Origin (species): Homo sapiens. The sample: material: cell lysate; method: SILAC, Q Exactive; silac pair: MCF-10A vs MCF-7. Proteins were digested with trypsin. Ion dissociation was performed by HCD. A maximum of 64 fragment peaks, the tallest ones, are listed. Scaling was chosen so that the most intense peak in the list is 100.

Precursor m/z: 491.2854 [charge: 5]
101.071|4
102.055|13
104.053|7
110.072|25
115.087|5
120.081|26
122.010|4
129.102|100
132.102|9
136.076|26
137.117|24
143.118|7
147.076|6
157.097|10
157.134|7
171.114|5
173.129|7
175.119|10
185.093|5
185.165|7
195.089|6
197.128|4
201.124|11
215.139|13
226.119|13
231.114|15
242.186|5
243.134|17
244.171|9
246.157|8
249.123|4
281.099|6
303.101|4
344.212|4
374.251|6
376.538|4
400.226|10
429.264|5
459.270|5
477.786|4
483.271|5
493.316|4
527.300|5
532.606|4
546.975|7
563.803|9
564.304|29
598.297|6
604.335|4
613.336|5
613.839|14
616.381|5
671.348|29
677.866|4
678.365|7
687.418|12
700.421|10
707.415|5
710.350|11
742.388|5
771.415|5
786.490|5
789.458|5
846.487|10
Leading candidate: KLKEDKAPQVDVDKAVAELKAR with an M+1 precursor 0.90
PTMs: none; Molecular formula: C107H187N31O34; Monoisotopic mass: 2450.3857 Da; Share of listed intensity explained: 17%; Bond coverage: 12 of 21; Taxon: Homo sapiens; Neutral mass: 2451.391 Da (M+1 peak); Order taken from the database: K1-L2, K3-A7, P8-Q9, V10-D13
Peaks accounted for:
101.071|4 <Q immonium>
102.055|13 <E immonium>
104.053|7 <none>
110.072|25 <none>
115.087|5 <none>
120.081|26 <none>
122.010|4 <none>
129.102|100 <none>
132.102|9 <none>
136.076|26 <none>
137.117|24 <none>
143.118|7 <none>
147.076|6 <none>
157.097|10 <none>
157.134|7 <none>
171.114|5 <none>
173.129|7 <none>
175.119|10 <y1>
185.093|5 <none>
185.165|7 <none>
195.089|6 <none>
197.128|4 <none>
201.124|11 <none>
215.139|13 <none>
226.119|13 <none>
231.114|15 <none>
242.186|5 <b2>
243.134|17 <none>
244.171|9 <y4^2>
246.157|8 <y2>
249.123|4 <none>
281.099|6 <none>
303.101|4 <none>
344.212|4 <y6^2>
374.251|6 <y3>
376.538|4 <none>
400.226|10 <none>
429.264|5 <y8^2>
459.270|5 <none>
477.786|4 <none>
483.271|5 <none>
493.316|4 <y9^2>
527.300|5 <none>
532.606|4 <none>
546.975|7 <y15^3>
563.803|9 <none>
564.304|29 <none>
598.297|6 <none>
604.335|4 <none>
613.336|5 <none>
613.839|14 <none>
616.381|5 <y5>
671.348|29 <none>
677.866|4 <none>
678.365|7 <none>
687.418|12 <y6>
700.421|10 <none>
707.415|5 <y13^2>
710.350|11 <none>
742.388|5 <none>
771.415|5 <none>
786.490|5 <y7>
789.458|5 <none>
846.487|10 <y16-H2O^2>